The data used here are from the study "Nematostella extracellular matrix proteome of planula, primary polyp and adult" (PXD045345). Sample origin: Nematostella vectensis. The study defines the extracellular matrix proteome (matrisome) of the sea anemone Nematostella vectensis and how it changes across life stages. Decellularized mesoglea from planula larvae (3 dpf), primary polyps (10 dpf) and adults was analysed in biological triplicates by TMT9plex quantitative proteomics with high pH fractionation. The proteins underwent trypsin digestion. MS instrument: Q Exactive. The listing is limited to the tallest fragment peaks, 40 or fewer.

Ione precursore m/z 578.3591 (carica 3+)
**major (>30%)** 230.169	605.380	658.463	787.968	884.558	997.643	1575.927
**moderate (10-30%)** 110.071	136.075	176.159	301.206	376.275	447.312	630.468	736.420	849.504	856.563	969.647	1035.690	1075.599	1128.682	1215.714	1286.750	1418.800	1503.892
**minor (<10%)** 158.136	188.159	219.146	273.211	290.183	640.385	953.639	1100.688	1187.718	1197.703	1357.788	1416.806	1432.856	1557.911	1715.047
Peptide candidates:
- [TMT6plex]-AK[TMT6plex]PELMSAAK[TMT6plex], probability 99%
PTMs: a TMT 6/10/11-plex tag on the N-terminus, a TMT 6/10/11-plex tag on K2 and a TMT 6/10/11-plex tag on K10
Chemical formula: C69[13C]12H140N15[15N]3O20S
Mass error: +1.7 ppm
Backbone bonds with an ion: 8 of 9
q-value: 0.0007
Source protein: Thioredoxin domain-containing protein (NEMVEDRAFT_v1g104241, A7S4E6)
Protein positions: 399-408
Species: Nematostella vectensis
Observed mass: 1732.055 Da
Order not shown by the fragments: P3-E4
Identified fragments: 376.275 [y1+], 447.312 [y2+], 605.380 [y4+], 736.420 [y5+], 849.504 [y6+], 1075.599 [y8+], 1432.856 [y9+], 301.206 [b1+], 658.463 [b2+], 884.558 [b4+], 997.643 [b5+], 1128.682 [b6+], 1215.714 [b7+], 1286.750 [b8+], 1357.788 [b9+], 1197.703 [b7-H2O+], 273.211 [a1+], 630.468 [a2+], 856.563 [a4+], 969.647 [a5+], 1100.688 [a6+], 1187.718 [a7+], 230.169 [intact tag]